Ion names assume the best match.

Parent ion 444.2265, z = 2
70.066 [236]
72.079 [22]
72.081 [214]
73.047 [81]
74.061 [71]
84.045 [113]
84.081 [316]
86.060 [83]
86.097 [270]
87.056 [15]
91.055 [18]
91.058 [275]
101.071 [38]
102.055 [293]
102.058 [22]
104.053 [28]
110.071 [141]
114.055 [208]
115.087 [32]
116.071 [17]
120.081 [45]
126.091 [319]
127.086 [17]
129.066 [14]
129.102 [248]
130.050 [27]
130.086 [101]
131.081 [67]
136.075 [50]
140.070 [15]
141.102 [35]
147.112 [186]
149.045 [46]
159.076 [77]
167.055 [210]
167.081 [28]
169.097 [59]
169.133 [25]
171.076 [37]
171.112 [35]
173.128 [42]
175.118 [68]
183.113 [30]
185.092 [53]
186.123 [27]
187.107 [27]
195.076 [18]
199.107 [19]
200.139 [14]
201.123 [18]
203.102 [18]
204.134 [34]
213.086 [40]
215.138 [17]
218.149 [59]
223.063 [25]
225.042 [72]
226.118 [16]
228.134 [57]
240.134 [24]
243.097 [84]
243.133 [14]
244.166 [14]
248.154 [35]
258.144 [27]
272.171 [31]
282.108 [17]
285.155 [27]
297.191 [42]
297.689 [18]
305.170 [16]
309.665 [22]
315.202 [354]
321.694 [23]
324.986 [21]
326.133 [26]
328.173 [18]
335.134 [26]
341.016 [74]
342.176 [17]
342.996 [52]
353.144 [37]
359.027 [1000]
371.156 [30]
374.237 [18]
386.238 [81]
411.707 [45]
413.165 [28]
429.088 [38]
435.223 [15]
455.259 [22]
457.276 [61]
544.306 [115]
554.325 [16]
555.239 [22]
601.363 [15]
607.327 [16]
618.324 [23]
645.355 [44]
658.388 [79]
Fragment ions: 147.112: y1, 218.149: y2, 315.202: y3, 386.238: y4, 457.276: y5, 544.306: y6, 645.355: y7, 114.055: b1, 243.097: b2, 129.102: y1-H2O, 130.086: y1-NH3, 200.139: y2-H2O, 201.123: y2-NH3, 297.191: y3-H2O, 326.133: b3-H2O, 413.165: b4-H2O, 555.239: b6-H2O, 86.060: a1, 435.223: precursor-H2O++, 240.134: int. AAP, 70.066: imm(P), 74.061: imm(T), 84.045: imm(E-H2O), 84.081: imm(K-NH3), 102.055: imm(E)
Best candidate: [+42.0106]-AETSAAPAK, probability 99%
Modifications: acetylation on the N-terminus | Chemical formula: C37H62N10O15 | Species: Sparus aurata

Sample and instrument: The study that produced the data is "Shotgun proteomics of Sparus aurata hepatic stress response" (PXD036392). The sample was sourced from Sparus aurata. Recorded for this sample: material: liver; trial: overcrowding; time: 54 days. Protease used: trypsin. The measurements were made on Q Exactive.